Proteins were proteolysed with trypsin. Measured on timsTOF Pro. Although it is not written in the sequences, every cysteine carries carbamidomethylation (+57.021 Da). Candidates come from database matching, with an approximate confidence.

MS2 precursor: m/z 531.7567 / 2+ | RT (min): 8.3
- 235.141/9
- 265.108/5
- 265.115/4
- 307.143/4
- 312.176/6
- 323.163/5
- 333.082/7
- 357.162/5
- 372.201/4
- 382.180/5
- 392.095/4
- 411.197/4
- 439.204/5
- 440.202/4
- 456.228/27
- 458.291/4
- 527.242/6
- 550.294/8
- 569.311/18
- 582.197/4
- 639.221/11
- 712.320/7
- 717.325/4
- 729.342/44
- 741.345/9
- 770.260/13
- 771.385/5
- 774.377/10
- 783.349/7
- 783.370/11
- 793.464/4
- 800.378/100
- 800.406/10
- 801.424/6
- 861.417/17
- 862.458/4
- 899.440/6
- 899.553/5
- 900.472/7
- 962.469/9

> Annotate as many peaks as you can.
312.176 is y2 +HR; 456.228 is y4 +GS; 569.311 is y5 +L; 729.342 is y6 +C; 800.378 is y7 +A; 899.440 is y8 +V; 382.180 is y3-NH3; 439.204 is y4-NH3; 712.320 is y6-NH3; 783.349 is y7-NH3; 235.141 is a2

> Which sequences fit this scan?
YVACLGSHR
Conf.: 99%

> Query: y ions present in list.
y2, y4, y5, y6, y7 and y8.

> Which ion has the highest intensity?
Assignment for m/z 800.378: y7, i.e. the last 7 residues (ACLGSHR), charge 1+.